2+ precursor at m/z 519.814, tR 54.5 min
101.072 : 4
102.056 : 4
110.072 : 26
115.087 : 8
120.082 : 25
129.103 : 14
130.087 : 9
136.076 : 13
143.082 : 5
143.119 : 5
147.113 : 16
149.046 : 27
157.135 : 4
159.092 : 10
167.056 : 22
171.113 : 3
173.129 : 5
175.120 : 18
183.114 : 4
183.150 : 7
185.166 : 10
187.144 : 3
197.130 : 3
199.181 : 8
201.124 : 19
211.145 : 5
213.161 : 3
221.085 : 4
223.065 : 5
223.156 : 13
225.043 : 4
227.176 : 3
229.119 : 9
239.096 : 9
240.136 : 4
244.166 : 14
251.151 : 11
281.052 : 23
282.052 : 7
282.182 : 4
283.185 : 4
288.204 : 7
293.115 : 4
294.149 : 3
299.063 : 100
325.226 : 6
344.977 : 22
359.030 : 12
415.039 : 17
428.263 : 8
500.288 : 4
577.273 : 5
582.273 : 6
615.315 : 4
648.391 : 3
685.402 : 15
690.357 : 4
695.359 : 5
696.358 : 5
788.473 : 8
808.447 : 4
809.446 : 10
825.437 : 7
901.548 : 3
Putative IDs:
#1 HLAVLNFPK - 99%
Chemical formula: C50H79N13O11 | Calculated mass: 1037.6022 Da | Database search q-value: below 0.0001 | Protein match: Origin recognition complex subunit 5 (ORC5, O43913) | Residues: 227-235 | Taxon: Homo sapiens | Precursor neutral mass: 1037.613 Da
Fragment matches: 110.072 imm(H) | 120.082 imm(F) | 129.103 y1-H2O | 130.087 y1-NH3 | 147.113 y1 | 223.156 a2 | 244.166 y2 | 251.151 b2 | 648.391 b6 | 788.473 y7 | 901.548 y8

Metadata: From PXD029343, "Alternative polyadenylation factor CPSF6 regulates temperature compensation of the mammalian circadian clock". Origin (species): Homo sapiens. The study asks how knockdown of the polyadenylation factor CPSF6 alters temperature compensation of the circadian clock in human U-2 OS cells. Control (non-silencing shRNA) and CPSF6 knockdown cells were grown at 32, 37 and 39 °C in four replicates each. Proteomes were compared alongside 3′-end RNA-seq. Experimental condition: strain: U-2 OS; material: cells. The digesting enzyme was trypsin. Spectra were acquired by HCD fragmentation; the instrument was Q Exactive HF.